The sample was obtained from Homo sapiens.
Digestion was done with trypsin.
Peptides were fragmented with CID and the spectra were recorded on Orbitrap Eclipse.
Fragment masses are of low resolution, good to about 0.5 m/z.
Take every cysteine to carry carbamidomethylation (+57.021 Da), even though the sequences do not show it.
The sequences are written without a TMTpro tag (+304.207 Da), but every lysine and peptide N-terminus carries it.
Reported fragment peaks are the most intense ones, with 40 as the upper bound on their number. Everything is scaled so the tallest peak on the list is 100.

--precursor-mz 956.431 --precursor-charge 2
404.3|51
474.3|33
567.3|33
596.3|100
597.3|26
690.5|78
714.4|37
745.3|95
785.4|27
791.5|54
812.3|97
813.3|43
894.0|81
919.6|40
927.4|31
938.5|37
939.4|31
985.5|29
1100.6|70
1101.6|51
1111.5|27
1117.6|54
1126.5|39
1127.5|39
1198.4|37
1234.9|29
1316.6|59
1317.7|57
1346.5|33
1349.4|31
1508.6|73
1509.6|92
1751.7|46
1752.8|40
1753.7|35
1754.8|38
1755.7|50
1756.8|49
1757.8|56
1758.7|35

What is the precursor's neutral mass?
The m/z less the proton mass (1.00728), all multiplied by 2, is 1910.847 Da.

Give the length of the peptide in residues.
Its length is 13 residues.

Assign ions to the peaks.
596.3 is y4; 812.3 is y6; 927.4 is y7; 1127.5 is y9; 1198.4 is y10; 1508.6 is y12; 404.3 is b1; 567.3 is b2; 714.4 is b3; 785.4 is b4; 985.5 is b6; 1100.6 is b7; 1316.6 is b9; 597.3 is y4 M+1; 813.3 is y6 M+1; 1101.6 is b7 M+1; 1317.7 is b9 M+1

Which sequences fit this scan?
* VYFAAEDTDCCTR, 99%

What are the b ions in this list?
b1, b2, b3, b4, b6, b7 and b9.

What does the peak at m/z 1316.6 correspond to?
Identity of m/z 1316.6: b9 - the first 9 residues (VYFAAEDTD), charge 1+.

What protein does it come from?
Phospholipid scramblase 1 (PLSCR1, O15162), residues 139 to 151.

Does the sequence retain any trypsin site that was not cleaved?
It has none.